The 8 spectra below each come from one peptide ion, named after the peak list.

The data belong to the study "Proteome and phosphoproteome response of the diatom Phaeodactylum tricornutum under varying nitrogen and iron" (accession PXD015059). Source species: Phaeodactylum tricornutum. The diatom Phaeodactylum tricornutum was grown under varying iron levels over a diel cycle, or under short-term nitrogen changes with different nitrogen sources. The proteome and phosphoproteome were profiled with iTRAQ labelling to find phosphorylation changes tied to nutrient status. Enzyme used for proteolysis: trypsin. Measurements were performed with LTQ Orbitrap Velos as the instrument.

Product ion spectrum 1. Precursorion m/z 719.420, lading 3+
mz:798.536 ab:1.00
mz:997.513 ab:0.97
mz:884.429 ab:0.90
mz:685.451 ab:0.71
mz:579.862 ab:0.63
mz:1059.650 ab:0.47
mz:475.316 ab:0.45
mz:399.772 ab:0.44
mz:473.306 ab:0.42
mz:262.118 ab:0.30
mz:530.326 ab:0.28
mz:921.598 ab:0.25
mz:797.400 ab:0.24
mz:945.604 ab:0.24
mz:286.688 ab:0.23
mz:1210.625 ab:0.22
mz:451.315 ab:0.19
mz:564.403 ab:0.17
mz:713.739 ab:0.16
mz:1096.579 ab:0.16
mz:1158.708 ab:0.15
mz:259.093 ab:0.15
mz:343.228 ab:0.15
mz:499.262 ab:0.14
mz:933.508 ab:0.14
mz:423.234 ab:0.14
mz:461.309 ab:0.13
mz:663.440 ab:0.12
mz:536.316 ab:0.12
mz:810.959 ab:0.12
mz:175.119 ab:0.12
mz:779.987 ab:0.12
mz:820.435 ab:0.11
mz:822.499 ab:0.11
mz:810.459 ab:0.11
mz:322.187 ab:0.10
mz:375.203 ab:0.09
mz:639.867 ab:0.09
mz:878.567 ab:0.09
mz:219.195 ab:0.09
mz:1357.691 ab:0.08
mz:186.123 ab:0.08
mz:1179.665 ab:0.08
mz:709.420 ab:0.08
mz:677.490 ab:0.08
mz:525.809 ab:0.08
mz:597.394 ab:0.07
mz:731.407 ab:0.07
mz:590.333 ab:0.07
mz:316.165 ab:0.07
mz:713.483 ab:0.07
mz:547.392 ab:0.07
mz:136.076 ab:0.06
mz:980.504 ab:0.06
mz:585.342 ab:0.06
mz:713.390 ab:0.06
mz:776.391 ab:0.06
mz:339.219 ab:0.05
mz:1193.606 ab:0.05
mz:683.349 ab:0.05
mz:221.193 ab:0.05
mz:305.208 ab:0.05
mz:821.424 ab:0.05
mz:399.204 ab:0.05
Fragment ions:
y1: 175.119
internal FN: 262.118
y2: 322.187
internal LFN: 375.203
y6++: 399.204
y3: 423.234
b2: 475.316
y8++: 499.262
y4: 536.316
internal PLLFN: 585.342
y5: 683.349
b4: 685.451
y6: 797.400
b5: 798.536
y7-CH4SO: 820.435
y7: 884.429
y8-CH4SO: 933.508
b6: 945.604
y8: 997.513
b7: 1059.650
y9: 1096.579
b8: 1158.708
y10-NH3: 1193.606
y10: 1210.625
y11: 1357.691
ID: [iTRAQ8plex]-GLPLLFNVLSNM[Oxidation]LTFR via the M+1 peak - 0.90
Modified residues: an iTRAQ 8-plex tag on the N-terminus and oxidation on M12; Intensity explained: 57%; Measured neutral mass: 2155.238 Da (M+1 peak); Residues the ladder does not order: G1-L2, P3-L4

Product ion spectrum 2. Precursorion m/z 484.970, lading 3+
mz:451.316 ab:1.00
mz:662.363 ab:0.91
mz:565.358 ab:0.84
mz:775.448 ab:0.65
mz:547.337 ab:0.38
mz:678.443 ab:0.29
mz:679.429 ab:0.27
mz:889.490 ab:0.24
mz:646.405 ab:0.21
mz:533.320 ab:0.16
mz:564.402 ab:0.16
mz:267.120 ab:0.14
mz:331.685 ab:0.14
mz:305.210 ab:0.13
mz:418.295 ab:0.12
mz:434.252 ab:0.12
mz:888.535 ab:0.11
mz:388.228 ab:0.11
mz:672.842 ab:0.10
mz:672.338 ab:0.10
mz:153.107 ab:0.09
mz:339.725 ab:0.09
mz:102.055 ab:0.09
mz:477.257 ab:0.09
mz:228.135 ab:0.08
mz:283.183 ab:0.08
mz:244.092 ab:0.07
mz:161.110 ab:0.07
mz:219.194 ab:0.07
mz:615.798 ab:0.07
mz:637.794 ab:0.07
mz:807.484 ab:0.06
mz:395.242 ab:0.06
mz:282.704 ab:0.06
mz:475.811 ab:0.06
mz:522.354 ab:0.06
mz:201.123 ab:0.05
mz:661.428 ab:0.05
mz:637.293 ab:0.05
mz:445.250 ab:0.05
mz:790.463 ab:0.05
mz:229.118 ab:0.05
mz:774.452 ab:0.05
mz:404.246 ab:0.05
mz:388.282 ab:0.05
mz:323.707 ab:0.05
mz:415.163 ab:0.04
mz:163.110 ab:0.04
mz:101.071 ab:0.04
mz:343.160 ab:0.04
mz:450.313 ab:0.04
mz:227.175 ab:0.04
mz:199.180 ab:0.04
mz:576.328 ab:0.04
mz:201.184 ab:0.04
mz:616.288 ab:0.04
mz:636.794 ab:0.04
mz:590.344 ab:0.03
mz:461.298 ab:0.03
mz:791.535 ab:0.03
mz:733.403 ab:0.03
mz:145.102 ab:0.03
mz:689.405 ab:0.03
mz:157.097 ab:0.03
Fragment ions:
immonium E: 102.055
internal IL-CO: 199.180
internal VE-CO: 201.123
internal IL: 227.175
internal LN: 228.135
internal VE: 229.118
y2++: 283.183
cleaved tag: 305.210
y3++: 339.725
b1: 434.252
y1: 451.316
b2: 533.320
y2: 565.358
b3: 662.363
y3: 678.443
b4: 775.448
b5: 888.535
ID: [iTRAQ8plex]-EVEILNK[iTRAQ8plex] - 0.99
Modified residues: an iTRAQ 8-plex tag on the N-terminus and an iTRAQ 8-plex tag on K7; Intensity explained: 56%; Measured neutral mass: 1451.888 Da; Residues the ladder does not order: none

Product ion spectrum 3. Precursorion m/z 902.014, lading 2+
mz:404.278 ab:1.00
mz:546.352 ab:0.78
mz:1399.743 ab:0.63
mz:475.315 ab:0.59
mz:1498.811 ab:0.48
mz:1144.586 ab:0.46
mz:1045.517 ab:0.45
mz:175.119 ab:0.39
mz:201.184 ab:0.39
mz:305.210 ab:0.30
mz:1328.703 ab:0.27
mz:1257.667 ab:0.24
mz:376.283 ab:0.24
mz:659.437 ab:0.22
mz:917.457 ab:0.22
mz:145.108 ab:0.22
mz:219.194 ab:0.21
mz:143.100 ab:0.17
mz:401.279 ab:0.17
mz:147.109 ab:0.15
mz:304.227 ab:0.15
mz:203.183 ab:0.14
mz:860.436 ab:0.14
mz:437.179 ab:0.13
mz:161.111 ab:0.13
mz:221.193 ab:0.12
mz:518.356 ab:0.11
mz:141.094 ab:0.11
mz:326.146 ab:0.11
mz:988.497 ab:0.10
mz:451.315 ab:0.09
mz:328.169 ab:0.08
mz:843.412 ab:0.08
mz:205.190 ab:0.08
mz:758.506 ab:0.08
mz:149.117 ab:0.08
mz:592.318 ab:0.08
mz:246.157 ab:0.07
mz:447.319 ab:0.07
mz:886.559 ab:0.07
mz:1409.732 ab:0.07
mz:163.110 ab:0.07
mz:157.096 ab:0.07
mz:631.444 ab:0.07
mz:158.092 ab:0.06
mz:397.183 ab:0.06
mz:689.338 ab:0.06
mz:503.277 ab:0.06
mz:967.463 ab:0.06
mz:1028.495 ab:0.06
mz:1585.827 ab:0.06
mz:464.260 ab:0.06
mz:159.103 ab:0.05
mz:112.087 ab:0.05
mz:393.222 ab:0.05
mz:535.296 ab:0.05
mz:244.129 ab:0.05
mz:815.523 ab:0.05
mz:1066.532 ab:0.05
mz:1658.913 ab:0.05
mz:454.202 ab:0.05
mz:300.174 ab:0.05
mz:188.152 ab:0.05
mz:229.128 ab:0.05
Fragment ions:
immonium R-NH3: 112.087
internal VG: 157.096
y1-NH3: 158.092
y1: 175.119
y2-NH3: 229.128
y2: 246.157
cleaved tag: 305.210
internal GPGN: 326.146
a1: 376.283
y3: 393.222
internal PGNGA: 397.183
b1: 404.278
a2: 447.319
y4: 464.260
b2: 475.315
a3: 518.356
y5: 535.296
b3: 546.352
y6: 592.318
a4: 631.444
b4: 659.437
y7-NH3: 689.338
b5: 758.506
b6: 815.523
y9-NH3: 843.412
y9: 860.436
b7: 886.559
y10: 917.457
y11: 988.497
y12-NH3: 1028.495
y12: 1045.517
y13: 1144.586
y14: 1257.667
y15: 1328.703
y16: 1399.743
ID: [iTRAQ8plex]-VAAIVGAGPGNGAAFAR - 0.99
Modified residues: an iTRAQ 8-plex tag on the N-terminus; Intensity explained: 68%; Measured neutral mass: 1802.013 Da; Residues the ladder does not order: P9-N11

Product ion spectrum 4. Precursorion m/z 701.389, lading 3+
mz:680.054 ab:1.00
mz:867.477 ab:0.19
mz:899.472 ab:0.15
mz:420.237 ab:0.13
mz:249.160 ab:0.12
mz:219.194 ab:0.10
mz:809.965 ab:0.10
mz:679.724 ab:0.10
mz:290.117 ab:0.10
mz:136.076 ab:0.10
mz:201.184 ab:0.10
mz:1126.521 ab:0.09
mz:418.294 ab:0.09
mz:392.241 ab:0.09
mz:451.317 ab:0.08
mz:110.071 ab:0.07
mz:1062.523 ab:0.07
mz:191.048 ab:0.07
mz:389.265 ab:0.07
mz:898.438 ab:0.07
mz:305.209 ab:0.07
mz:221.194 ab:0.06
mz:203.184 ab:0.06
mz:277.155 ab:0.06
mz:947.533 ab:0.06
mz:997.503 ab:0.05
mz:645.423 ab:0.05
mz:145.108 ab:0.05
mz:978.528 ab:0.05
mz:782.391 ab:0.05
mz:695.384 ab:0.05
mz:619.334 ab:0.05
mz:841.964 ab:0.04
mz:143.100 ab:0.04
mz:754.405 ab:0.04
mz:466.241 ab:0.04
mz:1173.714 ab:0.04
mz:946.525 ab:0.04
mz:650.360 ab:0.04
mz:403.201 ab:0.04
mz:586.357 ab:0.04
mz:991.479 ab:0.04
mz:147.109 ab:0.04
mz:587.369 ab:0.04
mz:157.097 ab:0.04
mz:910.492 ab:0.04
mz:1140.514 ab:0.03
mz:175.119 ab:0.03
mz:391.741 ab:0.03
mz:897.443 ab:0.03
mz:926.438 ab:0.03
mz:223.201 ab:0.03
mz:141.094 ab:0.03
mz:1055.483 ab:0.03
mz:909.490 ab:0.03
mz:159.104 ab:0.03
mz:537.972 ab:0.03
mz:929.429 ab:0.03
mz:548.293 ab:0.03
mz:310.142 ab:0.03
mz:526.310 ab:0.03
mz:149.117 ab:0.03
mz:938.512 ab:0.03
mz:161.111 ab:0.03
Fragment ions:
immonium Y: 136.076
cleaved tag: 305.209
y4++: 389.265
a1: 392.241
b1: 420.237
y1: 451.317
b3: 548.293
y8++: 587.369
b4: 619.334
parent-CH4SO+++: 680.054
parent-H2O+++: 695.384
a5: 754.405
b5: 782.391
y13-CH4SO++: 809.965
y13++: 841.964
b6: 929.429
y8: 1173.714
ID: [iTRAQ8plex]-DGAAYM[Oxidation]PIADRLGK[iTRAQ8plex] - 0.99
Modified residues: an iTRAQ 8-plex tag on the N-terminus, oxidation on M6 and an iTRAQ 8-plex tag on K14; Intensity explained: 43%; Measured neutral mass: 2101.145 Da; Residues the ladder does not order: G2-A3, P7-D10, R11-G13

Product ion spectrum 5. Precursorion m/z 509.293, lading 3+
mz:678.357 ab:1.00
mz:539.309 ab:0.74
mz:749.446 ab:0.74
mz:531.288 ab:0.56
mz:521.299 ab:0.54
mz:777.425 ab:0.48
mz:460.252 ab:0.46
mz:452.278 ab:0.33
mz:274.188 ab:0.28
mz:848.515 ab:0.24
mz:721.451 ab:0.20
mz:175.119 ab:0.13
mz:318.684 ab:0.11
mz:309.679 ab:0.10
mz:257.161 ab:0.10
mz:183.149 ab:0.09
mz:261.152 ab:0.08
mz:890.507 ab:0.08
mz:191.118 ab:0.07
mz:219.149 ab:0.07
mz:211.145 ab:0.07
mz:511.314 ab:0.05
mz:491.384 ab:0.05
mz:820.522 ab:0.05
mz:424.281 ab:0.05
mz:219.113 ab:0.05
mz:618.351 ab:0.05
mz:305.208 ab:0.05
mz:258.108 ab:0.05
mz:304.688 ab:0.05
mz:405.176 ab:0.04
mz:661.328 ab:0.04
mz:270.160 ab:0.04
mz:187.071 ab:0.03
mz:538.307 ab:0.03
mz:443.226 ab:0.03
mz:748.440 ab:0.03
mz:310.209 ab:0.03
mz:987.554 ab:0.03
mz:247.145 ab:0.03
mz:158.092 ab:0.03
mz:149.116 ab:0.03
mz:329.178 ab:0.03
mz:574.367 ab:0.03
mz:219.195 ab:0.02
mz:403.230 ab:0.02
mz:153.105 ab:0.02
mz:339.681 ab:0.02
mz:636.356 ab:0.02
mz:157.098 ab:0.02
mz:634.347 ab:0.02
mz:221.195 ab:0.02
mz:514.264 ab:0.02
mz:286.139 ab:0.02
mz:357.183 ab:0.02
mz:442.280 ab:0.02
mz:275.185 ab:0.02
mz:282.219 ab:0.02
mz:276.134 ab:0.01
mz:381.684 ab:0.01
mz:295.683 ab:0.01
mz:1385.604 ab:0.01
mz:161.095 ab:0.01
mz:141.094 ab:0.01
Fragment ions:
y1-NH3: 158.092
y1: 175.119
internal PL-CO: 183.149
internal GE: 187.071
internal FA-CO: 191.118
internal PL: 211.145
internal FA: 219.113
internal VF-CO: 219.149
internal VF: 247.145
y2-NH3: 257.161
internal AGE: 258.108
y2: 274.188
internal FAG: 276.134
internal GEV: 286.139
internal PLV: 310.209
y6++: 339.681
y3: 403.230
internal FAGE: 405.176
a1: 424.281
y4-NH3: 443.226
b1: 452.278
y4: 460.252
a2: 511.314
y5-NH3: 514.264
b2-H2O: 521.299
y5: 531.288
b2: 539.309
b3-H2O: 618.351
b3: 636.356
y6-NH3: 661.328
y6: 678.357
a4: 721.451
b4: 749.446
y7: 777.425
a5: 820.522
b5: 848.515
y8: 890.507
y9: 987.554
ID: [iTRAQ8plex]-FSPLVFAGEVR - 0.99
Modified residues: an iTRAQ 8-plex tag on the N-terminus; Intensity explained: 89%; Measured neutral mass: 1524.857 Da; Residues the ladder does not order: none

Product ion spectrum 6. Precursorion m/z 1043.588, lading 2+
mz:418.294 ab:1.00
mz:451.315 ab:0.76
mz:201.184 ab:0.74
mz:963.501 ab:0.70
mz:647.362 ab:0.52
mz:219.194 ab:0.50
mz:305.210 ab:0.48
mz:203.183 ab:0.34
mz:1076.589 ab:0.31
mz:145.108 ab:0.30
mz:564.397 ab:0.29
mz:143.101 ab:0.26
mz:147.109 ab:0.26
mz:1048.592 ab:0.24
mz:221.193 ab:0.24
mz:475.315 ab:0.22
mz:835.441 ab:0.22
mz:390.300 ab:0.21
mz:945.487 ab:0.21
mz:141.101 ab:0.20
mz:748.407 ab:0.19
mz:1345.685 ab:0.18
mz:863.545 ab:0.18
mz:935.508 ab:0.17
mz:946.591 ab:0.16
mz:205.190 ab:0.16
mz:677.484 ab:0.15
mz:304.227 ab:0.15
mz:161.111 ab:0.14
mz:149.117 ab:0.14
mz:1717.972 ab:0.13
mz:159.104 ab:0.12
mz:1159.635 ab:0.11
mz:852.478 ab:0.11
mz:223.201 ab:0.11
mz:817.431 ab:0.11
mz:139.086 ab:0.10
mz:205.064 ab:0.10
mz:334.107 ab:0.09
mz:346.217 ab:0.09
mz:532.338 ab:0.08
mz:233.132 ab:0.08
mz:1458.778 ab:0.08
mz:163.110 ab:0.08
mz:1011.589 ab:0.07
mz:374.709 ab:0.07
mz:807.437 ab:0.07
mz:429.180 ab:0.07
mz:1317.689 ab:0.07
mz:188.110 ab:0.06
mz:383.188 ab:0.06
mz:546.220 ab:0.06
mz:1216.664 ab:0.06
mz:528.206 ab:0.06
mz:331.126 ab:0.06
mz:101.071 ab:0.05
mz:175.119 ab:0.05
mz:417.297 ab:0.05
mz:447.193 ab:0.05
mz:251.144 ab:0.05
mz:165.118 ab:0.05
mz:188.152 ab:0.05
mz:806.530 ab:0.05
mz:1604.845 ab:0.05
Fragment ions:
immonium Q: 101.071
internal M[Oxidation]G: 205.064
cleaved tag: 305.210
internal M[Oxidation]GE: 334.107
a1: 390.300
b1: 418.294
y1: 451.315
b2: 475.315
b3: 532.338
y2: 564.397
b4: 647.362
y3: 677.484
b5: 748.407
y4: 806.530
b6-H2O: 817.431
b6: 835.441
y5: 863.545
a7: 935.508
b7-H2O: 945.487
b7: 963.501
a8: 1048.592
b8: 1076.589
b11-CH4SO: 1345.685
ID: [iTRAQ8plex]-IGGDTSQIM[Oxidation]GELLK[iTRAQ8plex] - 0.99
Modified residues: an iTRAQ 8-plex tag on the N-terminus, oxidation on M9 and an iTRAQ 8-plex tag on K14; Intensity explained: 54%; Measured neutral mass: 2085.161 Da; Residues the ladder does not order: none

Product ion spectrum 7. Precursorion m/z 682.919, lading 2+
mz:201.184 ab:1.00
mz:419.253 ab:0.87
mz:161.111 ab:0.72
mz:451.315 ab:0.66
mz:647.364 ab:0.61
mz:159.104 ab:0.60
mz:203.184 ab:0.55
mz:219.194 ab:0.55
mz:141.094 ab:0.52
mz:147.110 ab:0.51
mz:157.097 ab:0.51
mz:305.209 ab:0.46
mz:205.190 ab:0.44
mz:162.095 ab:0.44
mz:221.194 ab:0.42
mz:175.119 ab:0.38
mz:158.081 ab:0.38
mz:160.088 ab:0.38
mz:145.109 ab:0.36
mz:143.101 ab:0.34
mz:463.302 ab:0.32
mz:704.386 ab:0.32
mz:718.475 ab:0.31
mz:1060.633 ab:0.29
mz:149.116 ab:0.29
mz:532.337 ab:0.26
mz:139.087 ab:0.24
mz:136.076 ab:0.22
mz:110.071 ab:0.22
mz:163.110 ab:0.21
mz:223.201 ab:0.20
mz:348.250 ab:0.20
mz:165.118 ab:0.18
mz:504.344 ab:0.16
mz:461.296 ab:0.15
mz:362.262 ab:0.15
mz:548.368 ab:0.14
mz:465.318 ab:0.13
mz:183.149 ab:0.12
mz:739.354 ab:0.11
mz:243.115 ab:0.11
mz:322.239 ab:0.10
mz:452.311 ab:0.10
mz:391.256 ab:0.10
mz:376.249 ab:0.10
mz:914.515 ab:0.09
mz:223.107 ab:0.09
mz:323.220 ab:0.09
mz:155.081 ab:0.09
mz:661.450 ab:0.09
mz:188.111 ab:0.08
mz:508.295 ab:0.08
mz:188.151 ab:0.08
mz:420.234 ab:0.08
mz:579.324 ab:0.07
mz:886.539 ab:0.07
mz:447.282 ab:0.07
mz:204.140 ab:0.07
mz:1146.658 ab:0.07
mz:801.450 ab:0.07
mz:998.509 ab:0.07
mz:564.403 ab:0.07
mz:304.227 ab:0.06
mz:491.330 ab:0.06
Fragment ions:
cleaved tag: 305.209
a1: 391.256
b1: 419.253
y1: 451.315
a2: 504.344
b2: 532.337
y2: 564.403
b3: 647.364
y3: 661.450
b4: 704.386
y4: 718.475
b5: 801.450
b6: 914.515
ID: [iTRAQ8plex]-NLDGPIK[iTRAQ8plex] - 0.99
Modified residues: an iTRAQ 8-plex tag on the N-terminus and an iTRAQ 8-plex tag on K7; Intensity explained: 24%; Measured neutral mass: 1363.823 Da; Residues the ladder does not order: none

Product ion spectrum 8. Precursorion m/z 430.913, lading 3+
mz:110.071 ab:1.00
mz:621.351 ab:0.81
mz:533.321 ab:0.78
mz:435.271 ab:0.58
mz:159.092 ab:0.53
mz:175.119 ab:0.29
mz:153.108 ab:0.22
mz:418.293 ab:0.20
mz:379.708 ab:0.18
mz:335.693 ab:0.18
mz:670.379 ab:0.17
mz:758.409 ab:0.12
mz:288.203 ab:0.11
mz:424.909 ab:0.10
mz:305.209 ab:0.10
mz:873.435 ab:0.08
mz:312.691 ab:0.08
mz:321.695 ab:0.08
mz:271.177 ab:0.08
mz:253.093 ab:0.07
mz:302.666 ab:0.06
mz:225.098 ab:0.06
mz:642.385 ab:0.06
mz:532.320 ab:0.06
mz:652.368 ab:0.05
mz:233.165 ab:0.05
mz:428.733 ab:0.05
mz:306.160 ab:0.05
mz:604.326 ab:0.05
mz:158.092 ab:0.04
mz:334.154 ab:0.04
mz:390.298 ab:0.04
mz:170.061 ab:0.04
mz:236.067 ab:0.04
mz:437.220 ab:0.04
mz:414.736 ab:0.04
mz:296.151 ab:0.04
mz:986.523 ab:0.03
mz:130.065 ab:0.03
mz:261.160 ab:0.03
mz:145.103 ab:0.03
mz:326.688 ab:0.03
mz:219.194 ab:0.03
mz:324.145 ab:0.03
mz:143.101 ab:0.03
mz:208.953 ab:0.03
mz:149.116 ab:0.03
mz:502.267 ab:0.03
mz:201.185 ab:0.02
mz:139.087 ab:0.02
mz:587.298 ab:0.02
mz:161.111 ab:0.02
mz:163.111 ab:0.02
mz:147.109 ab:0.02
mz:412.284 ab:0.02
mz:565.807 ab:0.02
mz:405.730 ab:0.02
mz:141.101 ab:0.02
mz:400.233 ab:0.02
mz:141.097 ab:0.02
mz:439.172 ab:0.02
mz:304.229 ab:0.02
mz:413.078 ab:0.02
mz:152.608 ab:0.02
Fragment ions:
immonium H: 110.071
y1-NH3: 158.092
immonium W: 159.092
y1: 175.119
internal DH-CO: 225.098
internal FL-CO: 233.165
internal DH: 253.093
internal FL: 261.160
y2-NH3: 271.177
y2: 288.203
internal HW-CO: 296.151
y4-NH3++: 302.666
cleaved tag: 305.209
internal WF-CO: 306.160
internal HW: 324.145
b3-H2O++: 326.688
internal WF: 334.154
b3++: 335.693
y5++: 379.708
a1: 390.298
b1: 418.293
parent-H2O+++: 424.909
b4++: 428.733
y3: 435.271
y6++: 437.220
internal DHW: 439.172
b5++: 502.267
b2: 533.321
y4-NH3: 604.326
y4: 621.351
a3: 642.385
b3-H2O: 652.368
b3: 670.379
y5: 758.409
y6: 873.435
ID: [iTRAQ8plex]-IDHWFLR - 0.99
Modified residues: an iTRAQ 8-plex tag on the N-terminus; Intensity explained: 85%; Measured neutral mass: 1289.717 Da; Residues the ladder does not order: none